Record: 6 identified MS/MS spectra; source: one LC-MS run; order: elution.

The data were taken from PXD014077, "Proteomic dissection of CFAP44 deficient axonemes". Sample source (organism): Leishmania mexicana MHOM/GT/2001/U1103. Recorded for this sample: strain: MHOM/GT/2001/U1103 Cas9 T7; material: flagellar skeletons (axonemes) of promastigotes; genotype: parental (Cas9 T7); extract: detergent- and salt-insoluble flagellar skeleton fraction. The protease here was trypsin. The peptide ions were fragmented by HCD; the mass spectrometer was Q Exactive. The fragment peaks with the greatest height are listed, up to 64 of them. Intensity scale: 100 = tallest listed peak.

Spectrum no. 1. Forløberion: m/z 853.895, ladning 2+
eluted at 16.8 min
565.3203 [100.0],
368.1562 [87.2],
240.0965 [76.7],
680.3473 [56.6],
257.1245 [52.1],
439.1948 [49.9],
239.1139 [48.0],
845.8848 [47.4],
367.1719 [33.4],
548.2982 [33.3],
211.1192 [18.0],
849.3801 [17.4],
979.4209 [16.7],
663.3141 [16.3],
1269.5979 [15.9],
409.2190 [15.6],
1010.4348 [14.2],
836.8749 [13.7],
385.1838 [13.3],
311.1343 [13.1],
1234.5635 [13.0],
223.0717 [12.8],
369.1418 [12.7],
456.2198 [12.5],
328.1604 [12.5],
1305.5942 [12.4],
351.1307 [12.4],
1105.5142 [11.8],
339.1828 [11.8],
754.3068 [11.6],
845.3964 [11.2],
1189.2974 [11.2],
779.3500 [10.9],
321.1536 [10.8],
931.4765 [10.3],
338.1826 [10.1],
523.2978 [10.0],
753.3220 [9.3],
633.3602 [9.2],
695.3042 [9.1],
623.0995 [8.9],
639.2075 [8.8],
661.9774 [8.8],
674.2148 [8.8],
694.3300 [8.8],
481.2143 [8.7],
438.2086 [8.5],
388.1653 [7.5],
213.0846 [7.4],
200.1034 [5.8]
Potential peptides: {"QQQAQQEADDARYR": "90%"}
Molecular formula: C68H107N25O27; Bond coverage: 6 of 13; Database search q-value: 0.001; Source protein: Trichohyalin-plectin-homology domain-containing protein (LMXM_13_1110, E9APD5); Order taken from the database: Q5-D9, A11-R12, Y13-R14
Explained peaks:
565.3203 [100.0] [y4],
368.1562 [87.2] [b3-NH3],
240.0965 [76.7] [b2-NH3],
680.3473 [56.6] [y5],
257.1245 [52.1] [b2],
439.1948 [49.9] [b4-NH3],
239.1139 [48.0] [b2-H2O],
845.8848 [47.4] [?],
367.1719 [33.4] [b3-H2O],
548.2982 [33.3] [y4-NH3],
211.1192 [18.0] [?],
849.3801 [17.4] [y7-NH3],
979.4209 [16.7] [?],
663.3141 [16.3] [y5-NH3],
1269.5979 [15.9] [?],
409.2190 [15.6] [?],
1010.4348 [14.2] [?],
836.8749 [13.7] [?],
385.1838 [13.3] [b3],
311.1343 [13.1] [?],
1234.5635 [13.0] [?],
223.0717 [12.8] [?],
369.1418 [12.7] [?],
456.2198 [12.5] [b4],
328.1604 [12.5] [QQA internal],
1305.5942 [12.4] [?],
351.1307 [12.4] [?],
1105.5142 [11.8] [?],
339.1828 [11.8] [?],
754.3068 [11.6] [?],
845.3964 [11.2] [?],
1189.2974 [11.2] [?],
779.3500 [10.9] [?],
321.1536 [10.8] [y2-NH3],
931.4765 [10.3] [?],
338.1826 [10.1] [y2],
523.2978 [10.0] [?],
753.3220 [9.3] [?],
633.3602 [9.2] [?],
695.3042 [9.1] [b6-NH3],
623.0995 [8.9] [?],
639.2075 [8.8] [?],
661.9774 [8.8] [?],
674.2148 [8.8] [?],
694.3300 [8.8] [b6-H2O],
481.2143 [8.7] [?],
438.2086 [8.5] [b4-H2O],
388.1653 [7.5] [?],
213.0846 [7.4] [?],
200.1034 [5.8] [QA internal]

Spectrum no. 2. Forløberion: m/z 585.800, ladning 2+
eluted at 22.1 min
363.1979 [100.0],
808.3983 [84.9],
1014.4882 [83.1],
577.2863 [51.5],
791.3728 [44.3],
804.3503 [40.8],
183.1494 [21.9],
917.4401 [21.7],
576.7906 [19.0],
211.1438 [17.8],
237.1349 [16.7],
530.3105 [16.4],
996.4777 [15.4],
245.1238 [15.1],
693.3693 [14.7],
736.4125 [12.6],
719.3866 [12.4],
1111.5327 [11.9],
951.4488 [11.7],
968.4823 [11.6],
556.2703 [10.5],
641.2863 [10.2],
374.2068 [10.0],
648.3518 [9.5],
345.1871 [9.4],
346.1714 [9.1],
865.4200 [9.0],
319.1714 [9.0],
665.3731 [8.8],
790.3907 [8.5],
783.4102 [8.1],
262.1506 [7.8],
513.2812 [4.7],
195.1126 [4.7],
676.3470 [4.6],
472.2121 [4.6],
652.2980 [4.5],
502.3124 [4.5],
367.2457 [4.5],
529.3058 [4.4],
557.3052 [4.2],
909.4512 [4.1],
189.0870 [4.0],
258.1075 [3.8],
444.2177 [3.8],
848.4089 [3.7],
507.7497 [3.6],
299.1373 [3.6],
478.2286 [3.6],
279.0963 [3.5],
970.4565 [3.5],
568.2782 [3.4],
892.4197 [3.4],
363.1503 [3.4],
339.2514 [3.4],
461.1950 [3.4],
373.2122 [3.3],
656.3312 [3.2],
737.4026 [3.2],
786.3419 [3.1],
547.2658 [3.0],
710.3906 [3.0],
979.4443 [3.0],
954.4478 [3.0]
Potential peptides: {"RPIYYDTSR": "99%"}
Molecular formula: C52H79N15O16; Bond coverage: 8 of 8; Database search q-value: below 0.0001; Source protein: S-adenosylmethionine synthase (LMXM_29_3500, E9B1C6); Order taken from the database: none
Explained peaks:
363.1979 [100.0] [y3],
808.3983 [84.9] [b6],
1014.4882 [83.1] [y8],
577.2863 [51.5] [prec-NH3++],
791.3728 [44.3] [b6-NH3],
804.3503 [40.8] [y6],
183.1494 [21.9] [PI-CO internal],
917.4401 [21.7] [y7],
576.7906 [19.0] [prec-H2O++],
211.1438 [17.8] [PI internal],
237.1349 [16.7] [b2-NH3],
530.3105 [16.4] [b4],
996.4777 [15.4] [b8],
245.1238 [15.1] [y2-NH3],
693.3693 [14.7] [b5],
736.4125 [12.6] [?],
719.3866 [12.4] [?],
1111.5327 [11.9] [?],
951.4488 [11.7] [?],
968.4823 [11.6] [a8],
556.2703 [10.5] [?],
641.2863 [10.2] [y5],
374.2068 [10.0] [PIY internal],
648.3518 [9.5] [?],
345.1871 [9.4] [y3-H2O],
346.1714 [9.1] [y3-NH3],
865.4200 [9.0] [?],
319.1714 [9.0] [?],
665.3731 [8.8] [a5],
790.3907 [8.5] [b6-H2O],
783.4102 [8.1] [?],
262.1506 [7.8] [y2],
513.2812 [4.7] [b4-NH3],
195.1126 [4.7] [?],
676.3470 [4.6] [b5-NH3],
472.2121 [4.6] [?],
652.2980 [4.5] [PIYYD internal],
502.3124 [4.5] [a4],
367.2457 [4.5] [b3],
529.3058 [4.4] [?],
557.3052 [4.2] [?],
909.4512 [4.1] [b7],
189.0870 [4.0] [TS internal],
258.1075 [3.8] [?],
444.2177 [3.8] [?],
848.4089 [3.7] [?],
507.7497 [3.6] [y8++],
299.1373 [3.6] [?],
478.2286 [3.6] [y4],
279.0963 [3.5] [YD internal],
970.4565 [3.5] [?],
568.2782 [3.4] [?],
892.4197 [3.4] [b7-NH3],
363.1503 [3.4] [?],
339.2514 [3.4] [a3],
461.1950 [3.4] [y4-NH3],
373.2122 [3.3] [?],
656.3312 [3.2] [?],
737.4026 [3.2] [?],
786.3419 [3.1] [y6-H2O],
547.2658 [3.0] [?],
710.3906 [3.0] [?],
979.4443 [3.0] [b8-NH3],
954.4478 [3.0] [?]

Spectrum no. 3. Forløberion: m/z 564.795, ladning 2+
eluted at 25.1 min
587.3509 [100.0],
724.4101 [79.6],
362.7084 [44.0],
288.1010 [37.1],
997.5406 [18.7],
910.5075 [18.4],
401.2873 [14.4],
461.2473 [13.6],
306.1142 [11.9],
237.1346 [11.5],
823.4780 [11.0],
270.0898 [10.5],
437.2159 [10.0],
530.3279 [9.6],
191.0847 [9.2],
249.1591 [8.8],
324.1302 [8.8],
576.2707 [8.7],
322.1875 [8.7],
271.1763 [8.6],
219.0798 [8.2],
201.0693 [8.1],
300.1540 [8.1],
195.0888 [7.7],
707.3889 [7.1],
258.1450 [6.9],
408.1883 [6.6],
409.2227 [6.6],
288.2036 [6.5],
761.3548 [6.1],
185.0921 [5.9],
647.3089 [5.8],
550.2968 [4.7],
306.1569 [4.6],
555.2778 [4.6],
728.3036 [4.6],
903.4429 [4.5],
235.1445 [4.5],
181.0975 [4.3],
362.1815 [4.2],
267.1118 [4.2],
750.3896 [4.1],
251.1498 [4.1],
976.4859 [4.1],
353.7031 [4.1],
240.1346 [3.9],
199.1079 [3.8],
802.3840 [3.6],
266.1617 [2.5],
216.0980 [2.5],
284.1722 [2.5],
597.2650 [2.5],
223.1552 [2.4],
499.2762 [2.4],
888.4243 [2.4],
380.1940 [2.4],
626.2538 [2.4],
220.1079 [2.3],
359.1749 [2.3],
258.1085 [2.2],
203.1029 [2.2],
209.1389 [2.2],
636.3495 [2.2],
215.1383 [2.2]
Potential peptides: {"MSSVHGEILR": "99%"}
Molecular formula: C47H81N15O15S; Bond coverage: 8 of 9; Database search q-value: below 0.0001; Source protein: PUM-HD domain-containing protein (LMXM_25_2360, E9AXX0); Order taken from the database: L9-R10
Explained peaks:
587.3509 [100.0] [y5],
724.4101 [79.6] [y6],
362.7084 [44.0] [y6++],
288.1010 [37.1] [b3-H2O],
997.5406 [18.7] [y9],
910.5075 [18.4] [y8],
401.2873 [14.4] [y3],
461.2473 [13.6] [?],
306.1142 [11.9] [b3],
237.1346 [11.5] [VH internal],
823.4780 [11.0] [y7],
270.0898 [10.5] [?],
437.2159 [10.0] [HGEI internal],
530.3279 [9.6] [y4],
191.0847 [9.2] [a2],
249.1591 [8.8] [?],
324.1302 [8.8] [HGE internal],
576.2707 [8.7] [?],
322.1875 [8.7] [?],
271.1763 [8.6] [y2-NH3],
219.0798 [8.2] [b2],
201.0693 [8.1] [b2-H2O],
300.1540 [8.1] [GEI internal],
195.0888 [7.7] [HG internal],
707.3889 [7.1] [y6-NH3],
258.1450 [6.9] [?],
408.1883 [6.6] [?],
409.2227 [6.6] [?],
288.2036 [6.5] [y2],
761.3548 [6.1] [?],
185.0921 [5.9] [?],
647.3089 [5.8] [?],
550.2968 [4.7] [?],
306.1569 [4.6] [?],
555.2778 [4.6] [?],
728.3036 [4.6] [b7],
903.4429 [4.5] [?],
235.1445 [4.5] [?],
181.0975 [4.3] [?],
362.1815 [4.2] [?],
267.1118 [4.2] [?],
750.3896 [4.1] [?],
251.1498 [4.1] [?],
976.4859 [4.1] [?],
353.7031 [4.1] [y6-H2O++],
240.1346 [3.9] [?],
199.1079 [3.8] [?],
802.3840 [3.6] [?],
266.1617 [2.5] [?],
216.0980 [2.5] [?],
284.1722 [2.5] [?],
597.2650 [2.5] [?],
223.1552 [2.4] [?],
499.2762 [2.4] [y9++],
888.4243 [2.4] [?],
380.1940 [2.4] [?],
626.2538 [2.4] [?],
220.1079 [2.3] [?],
359.1749 [2.3] [?],
258.1085 [2.2] [?],
203.1029 [2.2] [?],
209.1389 [2.2] [VH-CO internal],
636.3495 [2.2] [?],
215.1383 [2.2] [?]

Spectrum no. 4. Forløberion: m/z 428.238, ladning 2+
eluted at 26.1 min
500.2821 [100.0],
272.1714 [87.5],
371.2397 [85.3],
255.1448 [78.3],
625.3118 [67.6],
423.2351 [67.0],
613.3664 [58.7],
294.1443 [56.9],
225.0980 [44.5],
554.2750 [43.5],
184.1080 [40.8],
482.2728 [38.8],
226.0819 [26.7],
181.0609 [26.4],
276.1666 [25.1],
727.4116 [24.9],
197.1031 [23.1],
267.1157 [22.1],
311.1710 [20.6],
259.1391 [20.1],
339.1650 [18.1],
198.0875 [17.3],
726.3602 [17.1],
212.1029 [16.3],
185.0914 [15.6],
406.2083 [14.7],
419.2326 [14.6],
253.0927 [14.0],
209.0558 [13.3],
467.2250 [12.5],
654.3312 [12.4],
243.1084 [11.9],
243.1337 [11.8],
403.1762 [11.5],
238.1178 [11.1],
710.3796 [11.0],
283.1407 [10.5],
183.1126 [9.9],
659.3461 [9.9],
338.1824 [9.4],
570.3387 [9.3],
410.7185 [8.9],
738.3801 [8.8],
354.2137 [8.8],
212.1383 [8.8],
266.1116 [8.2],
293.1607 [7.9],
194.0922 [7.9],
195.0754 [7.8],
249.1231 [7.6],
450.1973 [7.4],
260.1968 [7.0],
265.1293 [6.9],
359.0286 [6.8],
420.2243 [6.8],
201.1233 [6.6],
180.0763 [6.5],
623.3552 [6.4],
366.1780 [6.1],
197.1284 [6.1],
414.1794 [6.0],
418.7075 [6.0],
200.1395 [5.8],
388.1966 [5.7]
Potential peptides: {"QNIEVPR": "99%"}
Molecular formula: C36H62N12O12; Bond coverage: 5 of 6; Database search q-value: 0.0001; Source protein: Paraflagellar rod component par4 (LMXM_05_0040, E9AKA8); Order taken from the database: P6-R7
Explained peaks:
500.2821 [100.0] [y4],
272.1714 [87.5] [y2],
371.2397 [85.3] [y3],
255.1448 [78.3] [y2-NH3],
625.3118 [67.6] [?],
423.2351 [67.0] [?],
613.3664 [58.7] [y5],
294.1443 [56.9] [?],
225.0980 [44.5] [b2-H2O],
554.2750 [43.5] [?],
184.1080 [40.8] [?],
482.2728 [38.8] [y4-H2O],
226.0819 [26.7] [b2-NH3],
181.0609 [26.4] [?],
276.1666 [25.1] [?],
727.4116 [24.9] [y6],
197.1031 [23.1] [?],
267.1157 [22.1] [?],
311.1710 [20.6] [?],
259.1391 [20.1] [?],
339.1650 [18.1] [b3-NH3],
198.0875 [17.3] [?],
726.3602 [17.1] [?],
212.1029 [16.3] [?],
185.0914 [15.6] [?],
406.2083 [14.7] [?],
419.2326 [14.6] [prec-H2O++],
253.0927 [14.0] [?],
209.0558 [13.3] [?],
467.2250 [12.5] [b4-H2O],
654.3312 [12.4] [?],
243.1084 [11.9] [b2],
243.1337 [11.8] [IE internal],
403.1762 [11.5] [?],
238.1178 [11.1] [?],
710.3796 [11.0] [y6-NH3],
283.1407 [10.5] [?],
183.1126 [9.9] [?],
659.3461 [9.9] [?],
338.1824 [9.4] [b3-H2O],
570.3387 [9.3] [?],
410.7185 [8.9] [?],
738.3801 [8.8] [?],
354.2137 [8.8] [y3-NH3],
212.1383 [8.8] [?],
266.1116 [8.2] [?],
293.1607 [7.9] [?],
194.0922 [7.9] [?],
195.0754 [7.8] [?],
249.1231 [7.6] [?],
450.1973 [7.4] [?],
260.1968 [7.0] [?],
265.1293 [6.9] [?],
359.0286 [6.8] [?],
420.2243 [6.8] [?],
201.1233 [6.6] [?],
180.0763 [6.5] [?],
623.3552 [6.4] [?],
366.1780 [6.1] [?],
197.1284 [6.1] [VP internal],
414.1794 [6.0] [?],
418.7075 [6.0] [?],
200.1395 [5.8] [?],
388.1966 [5.7] [?]
Likely co-fragmented peptide: QTAMFTR, 2+, precursor 427.71. Ions: y2 276.1666, y3 423.2351, y4 554.2750, y5 625.3118, y6 726.3602

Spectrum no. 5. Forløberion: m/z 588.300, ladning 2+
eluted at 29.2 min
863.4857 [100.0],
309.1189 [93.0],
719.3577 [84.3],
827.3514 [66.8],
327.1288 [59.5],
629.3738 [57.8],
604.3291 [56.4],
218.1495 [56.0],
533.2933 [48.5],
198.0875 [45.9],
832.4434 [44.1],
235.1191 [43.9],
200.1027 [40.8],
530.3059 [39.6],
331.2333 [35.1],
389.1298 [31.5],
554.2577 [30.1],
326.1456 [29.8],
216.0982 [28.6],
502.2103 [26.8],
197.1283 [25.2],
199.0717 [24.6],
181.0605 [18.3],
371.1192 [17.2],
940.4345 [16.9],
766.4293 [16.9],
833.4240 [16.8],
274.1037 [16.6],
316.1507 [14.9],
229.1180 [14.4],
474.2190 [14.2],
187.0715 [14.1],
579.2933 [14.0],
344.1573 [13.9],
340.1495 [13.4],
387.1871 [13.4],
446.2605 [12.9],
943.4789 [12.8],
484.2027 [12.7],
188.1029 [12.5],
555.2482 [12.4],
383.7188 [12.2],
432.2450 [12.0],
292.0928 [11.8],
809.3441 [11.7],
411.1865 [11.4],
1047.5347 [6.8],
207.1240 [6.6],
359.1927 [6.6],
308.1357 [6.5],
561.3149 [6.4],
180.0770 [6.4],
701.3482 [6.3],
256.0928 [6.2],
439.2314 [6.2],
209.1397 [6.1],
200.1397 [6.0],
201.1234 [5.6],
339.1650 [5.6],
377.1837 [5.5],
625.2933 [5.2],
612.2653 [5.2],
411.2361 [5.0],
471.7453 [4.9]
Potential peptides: {"QSQLDASDLAK": "99%"}
Molecular formula: C48H82N14O20; Bond coverage: 9 of 10; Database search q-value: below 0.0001; Source protein: Paraflagellar rod protein 2C (LMXM_16_1430, E9AQV6); Order taken from the database: A10-K11
Explained peaks:
863.4857 [100.0] [?],
309.1189 [93.0] [?],
719.3577 [84.3] [y7],
827.3514 [66.8] [b8-H2O],
327.1288 [59.5] [b3-NH3],
629.3738 [57.8] [?],
604.3291 [56.4] [y6],
218.1495 [56.0] [y2],
533.2933 [48.5] [y5],
198.0875 [45.9] [b2-H2O],
832.4434 [44.1] [y8],
235.1191 [43.9] [?],
200.1027 [40.8] [?],
530.3059 [39.6] [?],
331.2333 [35.1] [y3],
389.1298 [31.5] [DASD internal],
554.2577 [30.1] [b5-H2O],
326.1456 [29.8] [b3-H2O],
216.0982 [28.6] [b2],
502.2103 [26.8] [?],
197.1283 [25.2] [?],
199.0717 [24.6] [b2-NH3],
181.0605 [18.3] [?],
371.1192 [17.2] [?],
940.4345 [16.9] [b9-H2O],
766.4293 [16.9] [?],
833.4240 [16.8] [?],
274.1037 [16.6] [DAS internal],
316.1507 [14.9] [SDL internal],
229.1180 [14.4] [LD internal],
474.2190 [14.2] [?],
187.0715 [14.1] [DA internal],
579.2933 [14.0] [prec-H2O++],
344.1573 [13.9] [b3],
340.1495 [13.4] [?],
387.1871 [13.4] [LDAS internal],
446.2605 [12.9] [y4],
943.4789 [12.8] [y9-NH3],
484.2027 [12.7] [?],
188.1029 [12.5] [a2],
555.2482 [12.4] [b5-NH3],
383.7188 [12.2] [?],
432.2450 [12.0] [?],
292.0928 [11.8] [?],
809.3441 [11.7] [?],
411.1865 [11.4] [?],
1047.5347 [6.8] [y10],
207.1240 [6.6] [?],
359.1927 [6.6] [?],
308.1357 [6.5] [?],
561.3149 [6.4] [?],
180.0770 [6.4] [?],
701.3482 [6.3] [y7-H2O],
256.0928 [6.2] [DAS-H2O internal],
439.2314 [6.2] [b4-H2O],
209.1397 [6.1] [?],
200.1397 [6.0] [y2-H2O],
201.1234 [5.6] [y2-NH3],
339.1650 [5.6] [?],
377.1837 [5.5] [?],
625.2933 [5.2] [b6-H2O],
612.2653 [5.2] [?],
411.2361 [5.0] [?],
471.7453 [4.9] [y9-H2O++]
Likely co-fragmented peptide: GAALPHVGAVQR, 2+, precursor 588.34. Ions: b3 200.1027, y5 530.3059, y6 629.3738, y7 766.4293, y8 863.4857

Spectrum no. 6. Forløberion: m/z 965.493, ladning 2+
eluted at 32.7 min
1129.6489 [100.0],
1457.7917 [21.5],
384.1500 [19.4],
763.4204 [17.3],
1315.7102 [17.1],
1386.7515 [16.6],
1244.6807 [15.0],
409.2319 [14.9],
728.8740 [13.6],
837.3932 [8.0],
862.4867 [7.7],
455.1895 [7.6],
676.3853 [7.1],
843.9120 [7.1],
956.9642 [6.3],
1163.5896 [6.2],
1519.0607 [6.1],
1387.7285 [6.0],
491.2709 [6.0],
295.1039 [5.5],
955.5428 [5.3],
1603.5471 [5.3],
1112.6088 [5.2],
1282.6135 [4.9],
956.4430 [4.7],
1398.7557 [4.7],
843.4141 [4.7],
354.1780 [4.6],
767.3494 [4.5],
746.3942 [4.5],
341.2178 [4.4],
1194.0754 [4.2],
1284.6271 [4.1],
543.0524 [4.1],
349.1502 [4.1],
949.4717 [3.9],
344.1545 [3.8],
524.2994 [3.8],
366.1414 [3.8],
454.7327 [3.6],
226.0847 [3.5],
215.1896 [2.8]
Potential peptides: {"ENSAAAAADPAVVSPAPHVR": "90%"}
Molecular formula: C82H132N26O28; Bond coverage: 8 of 19; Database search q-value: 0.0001; Source protein: Uncharacterized protein (LMXM_36_4520, E9ATN6); Order taken from the database: E1-A5, P10-V12, P15-R20
Explained peaks:
1129.6489 [100.0] [y11],
1457.7917 [21.5] [y15],
384.1500 [19.4] [b4-H2O],
763.4204 [17.3] [y7],
1315.7102 [17.1] [y13],
1386.7515 [16.6] [y14],
1244.6807 [15.0] [y12],
409.2319 [14.9] [?],
728.8740 [13.6] [?],
837.3932 [8.0] [?],
862.4867 [7.7] [y8],
455.1895 [7.6] [b5-H2O],
676.3853 [7.1] [y6],
843.9120 [7.1] [?],
956.9642 [6.3] [prec-NH3++],
1163.5896 [6.2] [?],
1519.0607 [6.1] [?],
1387.7285 [6.0] [?],
491.2709 [6.0] [y4-NH3],
295.1039 [5.5] [?],
955.5428 [5.3] [?],
1603.5471 [5.3] [?],
1112.6088 [5.2] [y11-NH3],
1282.6135 [4.9] [?],
956.4430 [4.7] [?],
1398.7557 [4.7] [?],
843.4141 [4.7] [?],
354.1780 [4.6] [?],
767.3494 [4.5] [?],
746.3942 [4.5] [y7-NH3],
341.2178 [4.4] [?],
1194.0754 [4.2] [?],
1284.6271 [4.1] [?],
543.0524 [4.1] [?],
349.1502 [4.1] [?],
949.4717 [3.9] [?],
344.1545 [3.8] [NSAA internal],
524.2994 [3.8] [?],
366.1414 [3.8] [?],
454.7327 [3.6] [?],
226.0847 [3.5] [b2-H2O],
215.1896 [2.8] [?]